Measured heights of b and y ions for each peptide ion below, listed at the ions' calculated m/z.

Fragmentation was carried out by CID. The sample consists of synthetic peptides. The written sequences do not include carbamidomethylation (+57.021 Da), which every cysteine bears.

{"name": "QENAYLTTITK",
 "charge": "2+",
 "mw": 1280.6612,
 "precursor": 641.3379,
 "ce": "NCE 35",
 "mz_values": [248.160,258.108,282.174,361.245,372.151,420.247,443.188,455.766,462.292,512.787,563.340,577.309,606.252,676.424,719.336,820.384,839.487,910.524,921.431,1024.567,1034.515,1135.563,1153.610],
 "intensity_values": [853,674,7,569,224,39,529,20,2764,470,6953,54,460,10000,275,183,8506,1501,95,3005,137,160,161],
 "ion": ["y2","b2","y5^2","y3","b3","y7^2","b4","y8^2","y4","y9^2","y5","y10^2","b5","y6","b6","b7","y7","y8","b8","y9","b9","b10","y10"]}

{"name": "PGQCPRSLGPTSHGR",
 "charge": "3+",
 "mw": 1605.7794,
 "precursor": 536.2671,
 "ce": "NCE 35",
 "mz_values": [155.081,175.119,185.103,228.619,232.140,279.143,283.140,327.670,348.666,356.180,369.199,392.182,443.171,448.724,456.231,456.238,477.235,525.761,534.289,540.224,557.279,576.285,582.815,654.332,662.831,688.330,696.325,711.353,716.841,726.860,755.371,824.437,896.441,911.469,953.462,1067.570,1151.563,1238.595],
 "intensity_values": [205,538,226,281,568,155,980,905,411,950,648,225,1289,1498,1819,1819,941,918,15,65,656,460,4434,1484,6113,826,385,1949,680,4993,10000,181,619,251,511,67,36,21],
 "ion": ["b2","y1","y3^2","y4^2","y2","y5^2","b3","y6^2","b6^2","y7^2","y3","b7^2","b4","b8^2","y4","y9^2","b9^2","b10^2","y10^2","b5","y5","b11^2","y11^2","y6","y12^2","b13^2","b6","y7","b14^2","y13^2","y14^2","y8","b8","y9","b9","y10","b11","b12"]}

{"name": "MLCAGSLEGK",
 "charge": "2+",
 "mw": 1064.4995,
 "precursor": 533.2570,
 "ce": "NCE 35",
 "mz_values": [204.134,245.132,267.150,295.661,331.179,333.177,405.162,411.195,446.261,467.737,476.200,590.314,620.253,661.352,733.337,821.382,862.380,919.401,934.466],
 "intensity_values": [517,2161,10,8,13,380,2264,3262,268,833,1168,2854,130,3916,229,10000,760,155,814],
 "ion": ["y2","b2","y5^2","y6^2","y7^2","y3","b3","y8^2","y4","y9^2","b4","y6","b6","y7","b7","y8","b8","b9","y9"]}

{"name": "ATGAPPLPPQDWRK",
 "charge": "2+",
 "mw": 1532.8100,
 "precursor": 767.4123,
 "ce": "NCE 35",
 "mz_values": [230.114,301.151,303.214,398.203,463.746,489.293,495.256,520.288,568.814,604.320,608.340,617.341,652.859,681.370,694.359,705.393,731.894,732.379,802.446,829.432,926.484,930.504,1039.568,1045.531,1136.621,1231.611,1233.674,1304.711,1361.732,1387.712],
 "intensity_values": [41,157,83,77,281,1986,53,153,106,144,2064,10000,201,505,236,197,216,185,42,346,4377,108,118,522,659,65,1407,8,20,191],
 "ion": ["b3","b4","y2","b5","y7^2","y3","b6","y8^2","y9^2","y4","b7","y10^2","y11^2","y12^2","b13^2","b8","y13^2","y5","b9","y6","y7","b10","y8","b11","y9","b12","y10","y11","y12","b13"]}

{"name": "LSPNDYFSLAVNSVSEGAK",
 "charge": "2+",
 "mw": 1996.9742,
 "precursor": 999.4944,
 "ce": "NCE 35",
 "mz_values": [275.171,404.214,412.219,481.251,491.246,527.246,581.309,590.314,677.346,690.309,736.375,791.389,837.378,850.910,890.458,924.410,961.495,1037.494,1074.579,1108.531,1161.611,1207.599,1308.679,1321.642,1408.674,1471.743,1507.743,1586.770,1594.775,1700.813,1723.817,1780.839,1797.865,1851.876],
 "intensity_values": [4,232,80,130,1835,463,36,526,1688,784,37,6880,1779,66,9019,713,10000,1552,3000,1318,7129,1873,5347,385,211,2649,457,677,72,156,210,62,154,237],
 "ion": ["y3","y4","b4","y10^2","y5","b5","y12^2","y6","y7","b6","y14^2","y8","b7","y16^2","y9","b8","y10","b9","y11","b10","y12","b11","y13","b12","b13","y14","b14","y15","b15","y16","b16","b17","y17","b18"]}

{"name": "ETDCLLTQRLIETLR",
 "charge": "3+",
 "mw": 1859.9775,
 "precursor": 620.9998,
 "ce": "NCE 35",
 "mz_values": [175.119,195.129,231.098,259.650,288.203,316.192,346.124,372.734,389.251,450.785,506.155,514.814,518.293,559.269,565.338,631.377,672.353,678.422,732.323,736.874,744.461,758.437,787.398,815.951,833.371,843.940,866.475,900.562,961.430,1028.621,1117.531,1242.753],
 "intensity_values": [46,113,109,40,191,264,74,144,1102,1412,433,1882,5503,422,10000,3042,364,2908,374,42,1125,829,61,2300,125,28,141,20,38,9,13,2],
 "ion": ["y1","y3^2","b2","y4^2","y2","y5^2","b3","y6^2","y3","y7^2","b4","y8^2","y4","b9^2","y9^2","y5","b11^2","y11^2","b6","b12^2","y6","y12^2","b13^2","y13^2","b7","b14^2","y14^2","y7","b8","y8","b9","y10"]}

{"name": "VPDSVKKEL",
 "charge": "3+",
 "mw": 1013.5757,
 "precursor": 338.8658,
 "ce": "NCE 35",
 "mz_values": [132.102,195.123,197.128,259.171,261.145,312.155,352.221,377.727,389.239,399.187,409.735,442.248,458.261,517.334,616.403,626.351,703.435,818.462],
 "intensity_values": [12,2,47,3,9,82,208,10,26,18,522,44,10000,19,3,2,34,2],
 "ion": ["y1","y3^2","b2","y4^2","y2","b3","y6^2","b7^2","y3","b4","y7^2","b8^2","y8^2","y4","y5","b6","y6","y7"]}

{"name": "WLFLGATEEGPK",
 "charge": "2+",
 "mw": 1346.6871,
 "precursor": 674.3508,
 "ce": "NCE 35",
 "mz_values": [244.166,300.171,301.187,430.230,447.239,451.235,524.769,559.272,560.323,581.311,617.345,660.320,688.382,731.357,788.378,789.429,901.463,918.472,1047.515,1048.531,1104.536,1161.615,1201.589],
 "intensity_values": [98,2947,855,696,4392,20,1155,906,3066,92,945,1924,717,1858,10000,3088,4907,242,567,9502,178,325,20],
 "ion": ["y2","b2","y3","y4","b3","y9^2","y10^2","y5","b4","y11^2","b5","y6","b6","y7","y8","b7","y9","b8","b9","y10","b10","y11","b11"]}

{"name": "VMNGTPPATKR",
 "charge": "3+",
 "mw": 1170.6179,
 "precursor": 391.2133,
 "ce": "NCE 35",
 "mz_values": [152.111,175.119,231.116,238.153,286.679,303.214,335.206,345.159,385.730,402.181,404.262,414.240,471.262,475.299,499.260,503.228,536.782,572.352,600.281,669.404,697.334,768.371,827.473],
 "intensity_values": [9,125,1855,17,70,72,1123,301,232,90,50,804,10000,69,67,83,1271,154,10,587,4,7,3],
 "ion": ["y2^2","y1","b2","y4^2","y5^2","y2","y6^2","b3","y7^2","b4","y3","y8^2","y9^2","y4","b10^2","b5","y10^2","y5","b6","y6","b7","b8","y8"]}

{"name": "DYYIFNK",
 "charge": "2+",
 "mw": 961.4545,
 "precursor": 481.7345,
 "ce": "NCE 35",
 "mz_values": [147.113,261.156,261.158,279.098,342.689,408.224,424.221,442.161,521.308,555.245,684.372,702.313,816.356],
 "intensity_values": [74,407,407,3513,215,2866,491,2458,2800,1786,10000,505,234],
 "ion": ["y1","y2","y4^2","b2","y5^2","y3","y6^2","b3","y4","b4","y5","b5","b6"]}

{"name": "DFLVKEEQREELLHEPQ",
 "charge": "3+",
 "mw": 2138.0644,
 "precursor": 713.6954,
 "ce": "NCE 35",
 "mz_values": [244.129,263.103,302.179,312.161,366.700,373.172,376.187,431.221,433.224,475.255,495.251,510.231,573.301,575.796,603.350,623.315,637.822,639.826,702.344,704.347,732.393,736.399,758.886,768.868,815.428,832.916,861.435,865.441,882.450,883.957,938.992,948.479,994.484,997.005,1012.526,1145.595,1150.585,1274.638,1278.644,1403.680,1516.764,1629.848],
 "intensity_values": [1412,319,9,8,16,95,411,32,31,220,22,190,106,173,54,235,130,799,977,981,167,115,135,565,342,1122,445,70,988,2234,393,10000,68,732,57,26,7,26,11,31,42,90],
 "ion": ["y2","b2","b5^2","y5^2","b6^2","y3","b3","b7^2","y7^2","b4","b8^2","y4","b9^2","y9^2","b5","y5","b10^2","y10^2","b11^2","y11^2","b6","y6","b12^2","y12^2","b13^2","y13^2","b7","y7","y14^2","b14^2","y15^2","b15^2","y8","b16^2","y16^2","b9","y9","b10","y10","b11","b12","b13"]}

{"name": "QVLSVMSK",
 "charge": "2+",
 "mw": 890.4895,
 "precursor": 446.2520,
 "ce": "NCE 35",
 "mz_values": [147.113,228.134,234.145,276.147,332.689,341.218,365.185,382.223,428.250,464.254,527.319,551.286,658.359,664.370,745.391,763.438],
 "intensity_values": [1075,1184,1588,230,3843,302,9263,257,10000,5078,76,7949,734,7012,904,776],
 "ion": ["y1","b2","y2","y5^2","y6^2","b3","y3","y7^2","b4","y4","b5","y5","b6","y6","b7","y7"]}